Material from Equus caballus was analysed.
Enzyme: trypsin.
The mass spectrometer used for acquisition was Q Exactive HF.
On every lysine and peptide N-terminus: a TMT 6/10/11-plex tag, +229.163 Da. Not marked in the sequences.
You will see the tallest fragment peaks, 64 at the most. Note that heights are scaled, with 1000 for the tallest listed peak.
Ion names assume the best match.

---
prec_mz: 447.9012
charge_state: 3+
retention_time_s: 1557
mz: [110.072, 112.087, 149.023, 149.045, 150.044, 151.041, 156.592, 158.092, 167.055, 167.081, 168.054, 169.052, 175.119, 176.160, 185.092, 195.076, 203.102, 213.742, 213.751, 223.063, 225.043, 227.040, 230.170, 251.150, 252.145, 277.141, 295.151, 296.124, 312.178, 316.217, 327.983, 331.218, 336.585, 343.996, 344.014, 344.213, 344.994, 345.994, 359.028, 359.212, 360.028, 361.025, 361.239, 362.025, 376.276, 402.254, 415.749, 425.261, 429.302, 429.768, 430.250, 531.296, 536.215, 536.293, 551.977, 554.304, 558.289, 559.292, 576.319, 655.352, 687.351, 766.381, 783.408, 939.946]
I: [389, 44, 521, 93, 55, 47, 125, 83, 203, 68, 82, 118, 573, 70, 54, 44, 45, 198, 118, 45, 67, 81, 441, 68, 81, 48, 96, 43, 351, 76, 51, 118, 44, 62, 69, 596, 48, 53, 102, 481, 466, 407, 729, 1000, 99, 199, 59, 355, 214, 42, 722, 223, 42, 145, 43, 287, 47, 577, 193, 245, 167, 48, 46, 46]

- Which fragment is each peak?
  175.119 = y1 +R, 312.178 = y2 +H, 156.592 = y2(2+), 425.261 = y3 +L, 554.304 = y4 +E, 655.352 = y5 +T, 783.408 = y6 +Q, 359.212 = b1 +E, 430.250 = b2 +A, 559.292 = b3 +E, 687.351 = b4 +Q, 158.092 = y1-NH3, 295.151 = y2-NH3, 536.293 = y4-H2O, 766.381 = y6-NH3, 331.218 = a1, 402.254 = a2, 531.296 = a3, 251.150 = internal LH, 110.072 = imm(H), 112.087 = imm(R-NH3), 230.170 = cleaved tag

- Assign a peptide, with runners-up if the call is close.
  EAEQTELHR (firm, 99%)

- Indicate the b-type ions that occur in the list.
  b1, b2, b3 and b4.

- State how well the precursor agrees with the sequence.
  Expected m/z 447.9035; deviation -5.2 ppm.

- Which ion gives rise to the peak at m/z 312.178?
  The ion y2 gives the peak at m/z 312.178; it corresponds to the last 2 residues (HR), charge 1+.